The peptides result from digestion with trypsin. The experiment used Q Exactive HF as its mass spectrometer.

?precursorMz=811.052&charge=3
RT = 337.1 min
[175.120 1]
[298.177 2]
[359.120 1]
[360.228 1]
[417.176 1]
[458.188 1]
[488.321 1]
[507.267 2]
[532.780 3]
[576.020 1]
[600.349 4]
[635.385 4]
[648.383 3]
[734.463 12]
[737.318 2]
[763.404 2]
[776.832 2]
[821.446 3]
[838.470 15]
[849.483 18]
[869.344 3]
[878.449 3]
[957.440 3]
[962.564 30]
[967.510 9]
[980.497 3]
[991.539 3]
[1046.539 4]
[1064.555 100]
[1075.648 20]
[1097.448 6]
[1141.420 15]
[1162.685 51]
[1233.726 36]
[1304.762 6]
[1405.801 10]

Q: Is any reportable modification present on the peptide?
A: Yes, the following: oxidation on M4, carbamidomethylation on C7 and oxidation to kynurenine on W14.

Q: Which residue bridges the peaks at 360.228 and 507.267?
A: The gap is 147.039, which matches methionine (M) with oxidation, residue mass 147.035.

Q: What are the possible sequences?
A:
  VFIM[Oxidation]DDC[Carbamidomethyl]EDLIPEW[Trp->Kynurenin]LNFVR (90%)

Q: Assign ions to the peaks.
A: y1+ at 175.120, b3+ at 360.228, internal PEW[Trp->Kynurenin] at 417.176, b4+ at 507.267, y8++ at 532.780, y5+ at 648.383, b6+ at 737.318, y6-NH3+ at 821.446, y6+ at 838.470, y7+ at 967.510, y8-H2O+ at 1046.539, y8+ at 1064.555, b9+ at 1141.420